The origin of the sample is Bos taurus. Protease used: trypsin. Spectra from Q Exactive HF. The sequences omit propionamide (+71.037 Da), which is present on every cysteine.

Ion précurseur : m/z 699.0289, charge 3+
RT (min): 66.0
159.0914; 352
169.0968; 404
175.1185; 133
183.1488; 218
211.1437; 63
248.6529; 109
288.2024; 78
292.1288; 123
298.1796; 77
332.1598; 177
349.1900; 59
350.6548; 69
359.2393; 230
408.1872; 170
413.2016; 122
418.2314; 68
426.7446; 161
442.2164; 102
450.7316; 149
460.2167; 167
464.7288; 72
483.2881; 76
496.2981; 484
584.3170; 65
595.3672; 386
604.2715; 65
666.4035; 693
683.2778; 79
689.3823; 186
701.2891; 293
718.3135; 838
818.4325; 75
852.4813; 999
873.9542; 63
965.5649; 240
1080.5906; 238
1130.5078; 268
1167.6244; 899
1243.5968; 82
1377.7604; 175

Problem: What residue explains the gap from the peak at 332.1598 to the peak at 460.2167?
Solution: The separation is 128.0569, consistent with glutamine (Q) at residue mass 128.0586.

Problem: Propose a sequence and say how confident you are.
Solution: PAYQGSNPISDIWAVHALR - almost certain, 99%

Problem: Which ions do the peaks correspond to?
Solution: {"y1 +R": 175.1185, "y2 +L": 288.2024, "y3 +A": 359.2393, "y4 +H": 496.2981, "y4 2+": 248.6529, "y5 +V": 595.3672, "y6 +A": 666.4035, "y7 +W": 852.4813, "y7 2+": 426.7446, "y8 +I": 965.5649, "y8 2+": 483.2881, "y9 +D": 1080.5906, "y10 +S": 1167.6244, "y10 2+": 584.3170, "y12 +PI": 1377.7604, "y12 2+": 689.3823, "y15 2+ +GSN": 818.4325, "b2 +PA": 169.0968, "b3 +Y": 332.1598, "b4 +Q": 460.2167, "b6 +GS": 604.2715, "b7 +N": 718.3135, "b11": 1130.5078, "b12 +I": 1243.5968, "y7-NH3 2+": 418.2314, "y16-NH3 2+": 873.9542, "b7-NH3": 701.2891, "PI-CO internal": 183.1488, "PI internal": 211.1437, "YQ internal": 292.1288, "PISD internal": 413.2016, "W immonium": 159.0914}

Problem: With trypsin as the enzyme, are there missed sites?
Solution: The peptide contains none.

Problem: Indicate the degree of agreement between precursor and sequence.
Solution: The m/z calculates to 699.0288, so the error is +0.1 ppm.

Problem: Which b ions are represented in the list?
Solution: b2, b3, b4, b6, b7, b11 and b12.

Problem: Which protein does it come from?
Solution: Hydroxyacid-oxoacid transhydrogenase, mitochondrial (ADHFE1, A6QP15), residues 269 to 287.